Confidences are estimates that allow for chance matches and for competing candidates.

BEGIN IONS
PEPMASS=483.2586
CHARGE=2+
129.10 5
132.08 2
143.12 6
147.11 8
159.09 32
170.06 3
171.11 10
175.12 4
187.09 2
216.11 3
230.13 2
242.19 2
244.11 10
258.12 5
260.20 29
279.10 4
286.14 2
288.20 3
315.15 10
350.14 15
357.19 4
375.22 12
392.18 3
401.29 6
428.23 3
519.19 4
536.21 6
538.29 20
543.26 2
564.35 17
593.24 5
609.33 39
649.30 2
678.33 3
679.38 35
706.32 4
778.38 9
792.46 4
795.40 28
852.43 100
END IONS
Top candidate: IGWAYDLK
Confidence: very strong
Chemical formula: C47H68N10O12
Share of listed intensity explained: 80%
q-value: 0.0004
Observed mass: 964.503 Da
Order not fixed by the main ion series: none
Peaks accounted for:
129.10: y1-H2O
143.12: a2
147.11: y1
159.09: imm. W
171.11: b2
216.11: internal GW-CO
230.13: internal WA-CO
242.19: y2-H2O
244.11: internal GW
258.12: internal WA
260.20: y2
279.10: internal YD
315.15: internal GWA
350.14: internal AYD
357.19: b3
375.22: y3
392.18: internal YDL
428.23: b4
536.21: internal WAYD
538.29: y4
609.33: y5
678.33: a6
706.32: b6
778.38: y6-NH3
795.40: y6
852.43: y7

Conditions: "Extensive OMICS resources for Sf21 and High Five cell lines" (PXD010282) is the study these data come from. Organisms in this study: Spodoptera frugiperda and Trichoplusia ni. Sample details: strain: High Five; material: cells; extract: tryptic peptides, high pH reversed-phase prefractionated; method: MaxQuant Andromeda peak list, HCD FTMS. Protein digestion was performed with trypsin. Processing: isotope clusters collapsed and converted to charge 1; other peaks left as measured.